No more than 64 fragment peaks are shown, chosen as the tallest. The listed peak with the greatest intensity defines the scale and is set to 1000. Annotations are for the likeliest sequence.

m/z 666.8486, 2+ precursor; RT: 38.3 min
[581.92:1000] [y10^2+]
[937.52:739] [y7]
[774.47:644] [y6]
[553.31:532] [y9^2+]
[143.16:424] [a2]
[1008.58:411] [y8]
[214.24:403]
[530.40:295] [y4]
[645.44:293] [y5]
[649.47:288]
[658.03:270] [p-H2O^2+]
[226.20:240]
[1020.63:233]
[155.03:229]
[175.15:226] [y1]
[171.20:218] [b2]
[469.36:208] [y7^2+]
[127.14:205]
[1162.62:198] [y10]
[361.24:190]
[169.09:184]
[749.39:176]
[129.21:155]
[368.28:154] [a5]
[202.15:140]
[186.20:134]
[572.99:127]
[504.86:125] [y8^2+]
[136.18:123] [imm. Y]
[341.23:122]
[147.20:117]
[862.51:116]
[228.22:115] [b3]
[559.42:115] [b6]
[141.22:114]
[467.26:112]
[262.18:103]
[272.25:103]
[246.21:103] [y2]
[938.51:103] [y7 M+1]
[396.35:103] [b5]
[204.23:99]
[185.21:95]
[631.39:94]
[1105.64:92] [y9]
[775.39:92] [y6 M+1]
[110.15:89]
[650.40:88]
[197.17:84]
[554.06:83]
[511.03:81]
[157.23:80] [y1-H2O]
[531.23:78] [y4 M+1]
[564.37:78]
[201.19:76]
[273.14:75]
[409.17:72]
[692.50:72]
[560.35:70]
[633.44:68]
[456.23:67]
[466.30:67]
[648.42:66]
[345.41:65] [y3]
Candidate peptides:
1) GIGPAYEDK[Carbamidomethyl]VAR (likely, 75%)

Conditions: Sample origin: Salmonella phage SPN3US. Conditions of this sample: material: cells; medium: M9CA medium with glucose. The peptides come from proteins digested with trypsin. Note that the instrument was Orbitrap Fusion Lumos. Fragment m/z values are accurate only to about 0.5.